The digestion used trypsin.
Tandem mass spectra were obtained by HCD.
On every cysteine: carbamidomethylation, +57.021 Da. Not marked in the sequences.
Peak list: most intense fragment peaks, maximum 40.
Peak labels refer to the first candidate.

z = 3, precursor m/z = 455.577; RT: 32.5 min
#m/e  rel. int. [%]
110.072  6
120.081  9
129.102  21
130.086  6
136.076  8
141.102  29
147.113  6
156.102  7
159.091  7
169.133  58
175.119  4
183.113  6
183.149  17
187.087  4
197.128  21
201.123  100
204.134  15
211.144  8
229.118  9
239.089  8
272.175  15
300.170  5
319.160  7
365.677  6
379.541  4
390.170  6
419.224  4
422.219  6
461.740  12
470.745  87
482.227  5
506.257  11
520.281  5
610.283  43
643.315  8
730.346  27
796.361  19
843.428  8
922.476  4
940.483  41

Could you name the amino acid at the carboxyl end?
Lysine, written K.

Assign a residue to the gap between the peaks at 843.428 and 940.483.
gap=97.055; residue=proline (P); residue mass=97.053

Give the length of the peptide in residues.
13 residues in total.

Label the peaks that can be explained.
- y(1), 147.113
- y(2), 204.134
- y(4), 419.224
- y(5), 506.257
- y(6), 643.315
- y(7), 730.346
- y(7)(2+), 365.677
- y(8), 843.428
- y(8)(2+), 422.219
- y(9), 940.483
- y(9)(2+), 470.745
- y(10)(2+), 520.281
- y(11)(3+), 379.541
- b(2), 229.118
- y(1)-18, 129.102
- y(1)-17, 130.086
- y(9)-18, 922.476
- y(9)-18(2+), 461.740
- a(2), 201.123
- int(PV-28), 169.133
- int(IP-28), 183.149
- int(PV), 197.128
- int(IP), 211.144
- immonium H, 110.072

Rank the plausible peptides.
{"DIPVPLSHSTNGK": 0.99}